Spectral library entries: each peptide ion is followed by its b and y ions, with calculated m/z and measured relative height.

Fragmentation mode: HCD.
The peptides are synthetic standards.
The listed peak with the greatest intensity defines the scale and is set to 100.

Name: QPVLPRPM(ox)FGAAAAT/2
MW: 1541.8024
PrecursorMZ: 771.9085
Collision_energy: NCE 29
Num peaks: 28
120.0655 55 y1
191.1026 91 y2
226.1186 15 b2
262.1397 13 y3
325.1870 49 b3
333.1768 5 y4
438.2711 18 b4
541.7944 5 b9^2+
553.2766 9 y11^2+
605.8237 4 b11^2+
608.3038 2 y7
609.8186 5 y12^2+
641.3423 7 b12^2+
659.3528 5 y13^2+
676.8608 18 b13^2+
691.4250 4 b6
707.8792 4 y14^2+
712.3794 24 b14^2+
852.3920 7 y9
1008.4931 4 y10
1082.5815 4 b9
1105.5459 100 y11
1139.6030 5 b10
1210.6401 9 b11
1218.6300 27 y12
1281.6772 11 b12
1317.6984 36 y13
1352.7144 11 b13

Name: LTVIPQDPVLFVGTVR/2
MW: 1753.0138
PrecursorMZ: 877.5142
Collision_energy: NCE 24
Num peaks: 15
215.1390 3 b2
314.2074 26 b3
427.2915 25 b4
432.2565 4 y4
531.3250 2 y5
664.3721 100 y12^2+
678.3933 3 y6
720.9141 17 y13^2+
767.4298 3 b7
791.4774 2 y7
987.5986 18 y9
1102.6255 6 y10
1230.6841 3 y11
1327.7368 92 y12
1440.8209 2 y13

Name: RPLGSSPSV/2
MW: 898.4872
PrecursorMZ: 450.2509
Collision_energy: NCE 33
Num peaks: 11
118.0863 20 y1
205.1183 13 y2
254.1611 9 b2
299.6690 16 b6^2+
302.1711 32 y3
348.1954 60 b7^2+
389.2031 6 y4
391.7114 63 b8^2+
511.2987 26 b5
598.3307 100 b6
782.4155 22 b8

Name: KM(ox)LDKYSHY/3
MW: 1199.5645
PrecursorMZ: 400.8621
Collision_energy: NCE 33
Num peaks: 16
182.0812 65 y1
195.1145 25 b3^2+
276.1376 8 b2
285.1214 6 y4^2+
319.1401 100 y2
349.1689 11 y5^2+
389.2217 7 b3
406.1721 89 y3
406.6823 7 y6^2+
463.2243 15 y7^2+
504.2487 17 b4
510.2526 6 b8^2+
536.7421 8 y8^2+
569.2354 66 y4
697.3304 17 y5
812.3574 24 y6